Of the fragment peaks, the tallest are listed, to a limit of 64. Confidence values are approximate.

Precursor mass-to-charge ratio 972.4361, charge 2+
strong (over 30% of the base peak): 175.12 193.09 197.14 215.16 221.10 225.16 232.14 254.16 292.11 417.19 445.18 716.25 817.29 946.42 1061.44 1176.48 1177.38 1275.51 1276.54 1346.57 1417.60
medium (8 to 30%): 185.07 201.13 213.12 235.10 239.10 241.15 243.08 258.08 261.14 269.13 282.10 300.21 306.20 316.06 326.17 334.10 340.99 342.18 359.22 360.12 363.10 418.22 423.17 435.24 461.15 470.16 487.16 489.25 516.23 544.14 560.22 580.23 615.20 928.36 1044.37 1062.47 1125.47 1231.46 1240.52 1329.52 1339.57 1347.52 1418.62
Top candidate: ELGYAAVDDETTQQTM[Oxidation]R (prob. 90%)
Mods: oxidation on M16
Mass error: -0.1 ppm
Cleavages seen: 7 of 16
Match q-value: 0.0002
Protein's organism: Escherichia coli
Observed mass: 1942.858 Da
Annotated peaks: 175.12 (y1+); 423.17 (y3+); 1125.47 (y9+); 1240.52 (y10+); 1339.57 (y11+); 243.08 (b2+); 300.21 (b3+); 225.16 (b2-H2O+); 282.10 (b3-H2O+); 445.18 (b4-H2O+); 516.23 (b5-H2O+); 215.16 (a2+); 435.24 (a4+)

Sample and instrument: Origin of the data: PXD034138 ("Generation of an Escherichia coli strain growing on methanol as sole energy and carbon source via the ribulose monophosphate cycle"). Sample species: Escherichia coli. Sample details: material: cells. The peptides result from digestion with trypsin. Acquisition instrument: Orbitrap Fusion Lumos. The fragment scans are low resolution (about ±0.5 m/z).